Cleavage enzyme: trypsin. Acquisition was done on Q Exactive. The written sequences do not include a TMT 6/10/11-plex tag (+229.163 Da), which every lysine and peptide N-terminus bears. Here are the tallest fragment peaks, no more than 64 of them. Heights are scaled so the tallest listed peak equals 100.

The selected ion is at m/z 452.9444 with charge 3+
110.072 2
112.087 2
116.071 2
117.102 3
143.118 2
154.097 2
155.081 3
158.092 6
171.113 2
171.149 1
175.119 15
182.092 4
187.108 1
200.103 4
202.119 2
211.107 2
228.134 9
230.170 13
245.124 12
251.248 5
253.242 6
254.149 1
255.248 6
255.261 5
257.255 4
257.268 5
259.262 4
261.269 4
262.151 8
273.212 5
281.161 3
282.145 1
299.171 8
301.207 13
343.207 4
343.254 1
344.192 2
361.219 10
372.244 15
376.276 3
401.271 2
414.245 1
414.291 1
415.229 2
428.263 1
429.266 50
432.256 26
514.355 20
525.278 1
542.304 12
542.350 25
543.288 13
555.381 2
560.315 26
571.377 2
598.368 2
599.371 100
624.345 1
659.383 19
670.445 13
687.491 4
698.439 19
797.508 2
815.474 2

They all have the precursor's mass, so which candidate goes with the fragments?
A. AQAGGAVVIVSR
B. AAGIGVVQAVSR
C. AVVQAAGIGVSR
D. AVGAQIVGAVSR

Choice B (AAGIGVVQAVSR).

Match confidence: 0.99
Fragment annotation:
175.119: y1+
262.151: y2+
361.219: y3+
432.256: y4+
560.315: y5+
659.383: y6+
815.474: y8+
301.207: b1+
372.244: b2+
429.266: b3+
542.350: b4+
599.371: b5+
698.439: b6+
797.508: b7+
158.092: y1-NH3+
245.124: y2-NH3+
343.207: y3-H2O+
344.192: y3-NH3+
414.245: y4-H2O+
415.229: y4-NH3+
542.304: y5-H2O+
543.288: y5-NH3+
273.212: a1+
401.271: a3+
514.355: a4+
571.377: a5+
670.445: a6+
143.118: int. GI-CO
171.113: int. GI
187.108: int. VS
200.103: int. QA
228.134: int. VQ
299.171: int. VQA
112.087: R-NH3 immonium
230.170: cleaved tag